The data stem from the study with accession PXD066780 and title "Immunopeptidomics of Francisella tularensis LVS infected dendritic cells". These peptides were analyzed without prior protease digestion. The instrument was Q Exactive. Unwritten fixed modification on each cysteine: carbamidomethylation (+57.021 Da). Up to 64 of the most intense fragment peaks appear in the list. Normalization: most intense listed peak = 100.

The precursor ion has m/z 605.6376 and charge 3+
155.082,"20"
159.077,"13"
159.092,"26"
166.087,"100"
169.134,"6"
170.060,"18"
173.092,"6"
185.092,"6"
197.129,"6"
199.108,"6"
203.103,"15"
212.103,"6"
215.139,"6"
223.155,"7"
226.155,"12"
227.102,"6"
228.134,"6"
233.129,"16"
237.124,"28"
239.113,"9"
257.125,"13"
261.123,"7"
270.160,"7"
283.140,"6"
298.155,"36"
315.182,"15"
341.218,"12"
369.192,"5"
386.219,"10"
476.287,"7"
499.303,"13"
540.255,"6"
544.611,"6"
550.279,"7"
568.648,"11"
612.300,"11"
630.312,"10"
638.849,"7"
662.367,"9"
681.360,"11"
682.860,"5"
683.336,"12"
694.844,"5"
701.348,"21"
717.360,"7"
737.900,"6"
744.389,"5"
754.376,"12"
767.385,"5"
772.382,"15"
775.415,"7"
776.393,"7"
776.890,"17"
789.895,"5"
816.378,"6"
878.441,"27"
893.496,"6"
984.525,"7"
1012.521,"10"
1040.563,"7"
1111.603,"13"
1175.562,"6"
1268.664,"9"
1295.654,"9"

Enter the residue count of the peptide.
Number of residues: 16.

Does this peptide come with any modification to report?
No modifications to list.

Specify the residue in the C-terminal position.
Phenylalanine (F).

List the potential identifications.
WKALYTDPKSSETAAF [almost certain]

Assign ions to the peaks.
159.092 = immonium W | 166.087 = y1 | 237.124 = y2 | 298.155 = b2-NH3 | 315.182 = b2 | 369.192 = b3-NH3 | 386.219 = b3 | 476.287 = int KALY | 499.303 = b4 | 630.312 = int PKSSET | 662.367 = b5 | 694.844 = b12-H2O²⁺ | 754.376 = b13²⁺ | 789.895 = b14²⁺ | 878.441 = b7

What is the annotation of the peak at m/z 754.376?
The ion b13²⁺ accounts for m/z 754.376: the first 13 residues (WKALYTDPKSSET), charge 2+.